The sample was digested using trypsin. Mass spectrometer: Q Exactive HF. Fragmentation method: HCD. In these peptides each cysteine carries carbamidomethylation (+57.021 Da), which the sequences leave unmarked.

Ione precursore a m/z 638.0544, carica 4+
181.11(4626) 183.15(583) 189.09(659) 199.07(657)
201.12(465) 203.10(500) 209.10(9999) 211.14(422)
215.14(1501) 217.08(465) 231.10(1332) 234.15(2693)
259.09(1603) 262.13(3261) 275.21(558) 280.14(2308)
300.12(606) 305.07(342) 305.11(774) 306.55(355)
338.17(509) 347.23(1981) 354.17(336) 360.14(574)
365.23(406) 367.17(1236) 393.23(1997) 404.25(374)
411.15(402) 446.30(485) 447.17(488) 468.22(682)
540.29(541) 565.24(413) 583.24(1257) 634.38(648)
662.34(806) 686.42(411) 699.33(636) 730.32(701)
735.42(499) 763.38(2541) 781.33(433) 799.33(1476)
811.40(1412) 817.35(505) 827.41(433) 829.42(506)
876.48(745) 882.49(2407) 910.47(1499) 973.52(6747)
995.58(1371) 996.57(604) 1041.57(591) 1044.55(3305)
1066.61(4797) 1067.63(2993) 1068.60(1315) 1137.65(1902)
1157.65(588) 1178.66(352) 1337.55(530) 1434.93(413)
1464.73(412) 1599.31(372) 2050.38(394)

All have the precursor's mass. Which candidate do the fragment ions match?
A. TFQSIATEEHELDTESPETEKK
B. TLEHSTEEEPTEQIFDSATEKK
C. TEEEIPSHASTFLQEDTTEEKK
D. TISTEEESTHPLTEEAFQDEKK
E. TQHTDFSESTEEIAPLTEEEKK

The answer is E. The b and y ions that match come to 2 for A, 3 for B, 5 for C, 3 for D and 13 for E.

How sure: 99%
Fragment matches:
y2	275.21
internal TEE	360.14
b3	367.17
y3	404.25
internal ESTE	447.17
b4	468.22
b5-H2O	565.24
b5	583.24
y5	662.34
b6	730.32
y6	763.38
b7-H2O	799.33
b7	817.35
y7	876.48
y8	973.52
y9	1044.55
y10	1157.65